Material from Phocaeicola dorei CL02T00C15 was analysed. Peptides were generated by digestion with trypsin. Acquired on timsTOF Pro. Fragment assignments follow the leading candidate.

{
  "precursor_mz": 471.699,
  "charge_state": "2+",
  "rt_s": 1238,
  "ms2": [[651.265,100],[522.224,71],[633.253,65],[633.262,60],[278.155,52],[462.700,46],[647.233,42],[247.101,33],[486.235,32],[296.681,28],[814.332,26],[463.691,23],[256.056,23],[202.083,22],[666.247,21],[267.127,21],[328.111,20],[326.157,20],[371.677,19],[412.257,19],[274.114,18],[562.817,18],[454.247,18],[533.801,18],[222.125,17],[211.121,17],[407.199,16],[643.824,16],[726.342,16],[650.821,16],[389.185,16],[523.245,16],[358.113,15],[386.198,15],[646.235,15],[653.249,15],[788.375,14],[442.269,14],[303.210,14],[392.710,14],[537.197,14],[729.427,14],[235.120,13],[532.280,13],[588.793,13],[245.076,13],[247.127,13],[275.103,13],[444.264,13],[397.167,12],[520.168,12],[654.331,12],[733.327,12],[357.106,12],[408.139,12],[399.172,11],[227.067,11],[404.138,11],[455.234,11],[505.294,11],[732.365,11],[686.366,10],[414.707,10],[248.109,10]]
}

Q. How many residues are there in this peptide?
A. 7 residues long.

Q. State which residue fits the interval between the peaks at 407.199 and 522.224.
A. The gap comes to 115.025. The residue that fits is aspartate (D), residue mass 115.027.

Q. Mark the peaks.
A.
275.103: b2-NH3
278.155: y2
389.185: y3-H2O
407.199: y3
408.139: YED internal
462.700: precursor-H2O 2+
522.224: y4
633.253: y5-H2O
647.233: b5-H2O
651.265: y5
814.332: y6

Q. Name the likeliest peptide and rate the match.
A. QYEDEMK, probability 0.99

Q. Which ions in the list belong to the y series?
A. y2, y3, y4, y5 and y6.

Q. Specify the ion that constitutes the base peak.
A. mz=651.265; ion=y5; description=the last 5 residues (EDEMK), charge 1+